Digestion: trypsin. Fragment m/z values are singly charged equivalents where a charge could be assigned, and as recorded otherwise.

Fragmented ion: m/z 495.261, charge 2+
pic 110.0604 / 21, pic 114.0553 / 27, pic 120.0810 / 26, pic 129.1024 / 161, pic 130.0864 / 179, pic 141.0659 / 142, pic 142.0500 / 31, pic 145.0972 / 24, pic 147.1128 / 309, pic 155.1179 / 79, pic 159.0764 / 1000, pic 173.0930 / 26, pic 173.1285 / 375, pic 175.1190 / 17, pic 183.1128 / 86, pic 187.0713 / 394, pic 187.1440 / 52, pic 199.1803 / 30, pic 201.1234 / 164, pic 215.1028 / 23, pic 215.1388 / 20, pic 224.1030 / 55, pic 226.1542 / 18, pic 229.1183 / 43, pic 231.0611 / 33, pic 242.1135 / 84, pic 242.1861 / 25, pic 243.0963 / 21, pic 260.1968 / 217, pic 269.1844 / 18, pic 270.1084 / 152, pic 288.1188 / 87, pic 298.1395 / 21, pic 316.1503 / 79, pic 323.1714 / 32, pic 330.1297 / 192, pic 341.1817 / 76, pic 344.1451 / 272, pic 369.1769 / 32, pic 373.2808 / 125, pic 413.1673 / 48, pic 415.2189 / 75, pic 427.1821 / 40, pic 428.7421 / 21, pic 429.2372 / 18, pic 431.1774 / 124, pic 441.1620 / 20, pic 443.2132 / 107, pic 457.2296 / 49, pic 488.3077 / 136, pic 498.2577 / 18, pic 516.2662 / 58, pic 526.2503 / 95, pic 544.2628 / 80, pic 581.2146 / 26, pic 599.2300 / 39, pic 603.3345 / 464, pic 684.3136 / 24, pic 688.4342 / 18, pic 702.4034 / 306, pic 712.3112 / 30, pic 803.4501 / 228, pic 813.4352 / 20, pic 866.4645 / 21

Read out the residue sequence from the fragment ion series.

In neutral form, the 2+ precursor at m/z 495.261 has a mass of 988.507 Da.

Here is the y series, read from the C-terminus and starting from water plus a proton (19.018):
y1 147.1128: +128.0950 = K
y2 260.1968: +113.0840 = L/I
y3 373.2808: +113.0840 = L/I
y4 488.3077: +115.0269 = D
y5 603.3345: +115.0268 = D
y6 702.4034: +99.0689 = V
y7 803.4501: +101.0467 = T
Gap between the last y ion and the whole peptide (MH+): 186.06 = a gap consistent with W, or A + D, or E + G

With a proton (1.007) as the starting point, the b ladder from the N-terminus reads:
b ion 187.0713: +186.0640 = a gap consistent with W, or A + D, or E + G
b ion 288.1188: +101.0475 = T

Result: [186.0640]TVDDLLK, incomplete where a mass is shown. Each L may be isoleucine.

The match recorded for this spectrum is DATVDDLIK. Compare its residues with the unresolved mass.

186.0640 Da is DA, whose residues add up to 186.064.
Calculated mass 988.508 Da; observed 988.507 Da.

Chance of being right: 99%
Assignments: 147.1128 y1 | 260.1968 y2 | 373.2808 y3 | 488.3077 y4 | 603.3345 y5 | 702.4034 y6 | 803.4501 y7 | 187.0713 b2 | 288.1188 b3 | 129.1024 y1-H2O | 130.0864 y1-NH3 | 242.1861 y2-H2O | 428.7421 y8-H2O^2 | 429.2372 y8-NH3^2 | 270.1084 b3-H2O | 369.1769 b4-H2O | 599.2300 b6-H2O | 712.3112 b7-H2O | 159.0764 a2 | 145.0972 internal AT-CO | 173.0930 internal AT | 173.1285 internal TV-CO | 183.1128 internal TV-H2O | 201.1234 internal TV | 215.1028 internal VD | 229.1183 internal DL | 231.0611 internal DD | 298.1395 internal TVD-H2O | 316.1503 internal TVD | 330.1297 internal VDD | 344.1451 internal DDL | 431.1774 internal TVDD | 443.2132 internal VDDL | 457.2296 internal DDLI